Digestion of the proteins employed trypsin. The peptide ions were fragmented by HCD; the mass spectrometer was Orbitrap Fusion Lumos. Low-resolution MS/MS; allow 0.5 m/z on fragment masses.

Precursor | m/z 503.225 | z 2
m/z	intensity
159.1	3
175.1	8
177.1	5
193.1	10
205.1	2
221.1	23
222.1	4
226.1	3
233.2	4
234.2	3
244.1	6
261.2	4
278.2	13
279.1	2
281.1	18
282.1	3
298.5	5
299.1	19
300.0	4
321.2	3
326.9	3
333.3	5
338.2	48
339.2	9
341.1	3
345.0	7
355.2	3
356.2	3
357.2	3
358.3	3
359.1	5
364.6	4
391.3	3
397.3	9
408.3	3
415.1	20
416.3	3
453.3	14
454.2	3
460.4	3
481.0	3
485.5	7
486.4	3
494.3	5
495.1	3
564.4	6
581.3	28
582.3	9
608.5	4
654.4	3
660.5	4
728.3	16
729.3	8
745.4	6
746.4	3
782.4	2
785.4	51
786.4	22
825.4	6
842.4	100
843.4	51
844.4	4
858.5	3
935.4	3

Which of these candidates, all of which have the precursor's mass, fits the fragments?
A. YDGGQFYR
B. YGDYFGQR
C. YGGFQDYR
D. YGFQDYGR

C, peptide YGGFQDYR.

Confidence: firm, 99%
Matched peaks:
- 175.1: y1
- 193.1: a2
- 221.1: b2
- 278.2: b3
- 321.2: y2-NH3
- 338.2: y2
- 397.3: a4
- 453.3: y3
- 454.2: y3 M+1
- 564.4: y4-NH3
- 581.3: y4
- 582.3: y4 M+1
- 728.3: y5
- 729.3: y5 M+1
- 785.4: y6
- 786.4: y6 M+1
- 825.4: y7-NH3
- 842.4: y7
- 843.4: y7 M+1